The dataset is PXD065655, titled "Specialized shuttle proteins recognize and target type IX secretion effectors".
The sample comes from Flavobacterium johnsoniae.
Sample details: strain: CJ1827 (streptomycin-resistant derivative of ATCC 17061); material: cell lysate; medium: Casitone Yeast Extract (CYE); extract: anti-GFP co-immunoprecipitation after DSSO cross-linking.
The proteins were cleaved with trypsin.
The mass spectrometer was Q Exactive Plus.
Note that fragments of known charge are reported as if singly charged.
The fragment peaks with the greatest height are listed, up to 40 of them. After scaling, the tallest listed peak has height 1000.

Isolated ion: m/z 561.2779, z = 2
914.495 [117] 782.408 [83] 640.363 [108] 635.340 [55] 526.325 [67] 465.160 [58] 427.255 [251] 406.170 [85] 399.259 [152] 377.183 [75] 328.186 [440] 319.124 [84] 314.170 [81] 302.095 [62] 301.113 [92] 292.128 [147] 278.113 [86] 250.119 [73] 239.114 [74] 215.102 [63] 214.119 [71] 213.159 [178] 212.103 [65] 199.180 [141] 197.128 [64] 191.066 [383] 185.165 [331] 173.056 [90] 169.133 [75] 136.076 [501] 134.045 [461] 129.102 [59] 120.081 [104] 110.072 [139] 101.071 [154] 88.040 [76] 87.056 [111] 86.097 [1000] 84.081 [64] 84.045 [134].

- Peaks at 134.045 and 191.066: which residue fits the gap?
  Difference 57.021, in line with glycine (G) (residue mass 57.021).

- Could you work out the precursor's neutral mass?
  First m/z − 1.00728, then × 2: 1120.541 Da.

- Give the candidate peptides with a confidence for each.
    VLDVVNYQGD 0.99

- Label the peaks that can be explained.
  86.10 imm. L/I, 136.08 imm. Y, 134.05 y1, 328.19 b3, 191.07 y2, 185.17 a2, 427.26 b4, 213.16 b2, 101.07 imm. Q, 399.26 a4, 292.13 int. YQ, 84.05 imm. Q-NH3, 87.06 imm. N, 640.36 b6, 301.11 y3-H2O, 173.06 y2-H2O, 278.11 int. NY, 406.17 int. NYQ, 319.12 y3, 314.17 int. DVV, 88.04 imm. D, 377.18 int. VNY, 250.12 int. NY-CO, 214.12 int. VN, 526.33 b5, 215.10 int. DV, 302.10 y3-NH3, 465.16 y4-NH3

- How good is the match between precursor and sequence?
  The calculated value is m/z 561.2773, and the resulting error is +1.1 ppm.

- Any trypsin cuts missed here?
  The peptide contains none.